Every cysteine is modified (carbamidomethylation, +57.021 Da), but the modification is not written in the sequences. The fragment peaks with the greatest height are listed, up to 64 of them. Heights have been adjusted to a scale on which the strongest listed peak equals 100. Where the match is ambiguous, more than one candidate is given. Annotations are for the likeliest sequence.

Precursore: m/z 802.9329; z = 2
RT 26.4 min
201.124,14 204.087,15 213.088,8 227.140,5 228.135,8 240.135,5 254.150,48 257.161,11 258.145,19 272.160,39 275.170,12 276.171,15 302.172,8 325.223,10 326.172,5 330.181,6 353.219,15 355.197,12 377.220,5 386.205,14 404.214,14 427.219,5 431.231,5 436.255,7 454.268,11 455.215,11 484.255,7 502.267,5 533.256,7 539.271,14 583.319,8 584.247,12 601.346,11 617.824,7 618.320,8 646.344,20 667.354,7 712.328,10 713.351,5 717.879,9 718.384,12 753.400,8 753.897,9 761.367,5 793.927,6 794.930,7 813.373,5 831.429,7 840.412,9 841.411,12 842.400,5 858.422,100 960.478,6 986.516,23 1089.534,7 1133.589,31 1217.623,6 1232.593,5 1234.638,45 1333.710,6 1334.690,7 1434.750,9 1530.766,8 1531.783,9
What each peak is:
y2 +QK 275.170
y3 +E 404.214
y4 +E 533.256
y5 +L 646.344
y6 +D 761.367
y7 +P 858.422
y8 +K 986.516
y9 +F 1133.589
y10 +T 1234.638
y10++ 617.824
y11 +V 1333.710
y11++ 667.354
y12 +T 1434.750
y12++ 717.879
y13++ +A 753.400
b3 +VAT 272.160
y2-H2O 257.161
y2-NH3 258.145
y3-H2O 386.205
y7-H2O 840.412
y10-NH3 1217.623
b3-H2O 254.150
b4-H2O 353.219
b5-H2O 454.268
precursor-H2O++ 793.927
internal-TV 201.124
internal-PD 213.088
internal-FK 276.171
internal-TVT 302.172
internal-PDL 326.172
internal-TFK 377.220
internal-PDLE 455.215
y10++ iso1 618.320
y12++ iso1 718.384
y13++ iso1 753.897
Suggested sequence: VATVTFKPDLEEQK
Assignment confidence: confident
Close rivals: none found
Molecular formula: C72H117N17O24
Theoretical neutral mass: 1603.8457 Da
Precursor error: +3.4 ppm
Cleavages seen: 12 of 13
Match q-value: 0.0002
Organism: Galleria mellonella
Measured neutral mass: 1603.851 Da
Residues the ladder does not order: Q13-K14

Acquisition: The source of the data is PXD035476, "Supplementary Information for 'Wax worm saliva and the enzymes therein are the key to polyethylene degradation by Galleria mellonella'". organism=Galleria mellonella. Experimental condition: material: saliva; time: larva; medium: beeswax. The protein sample was treated with trypsin for digestion. Measured on Q Exactive HF.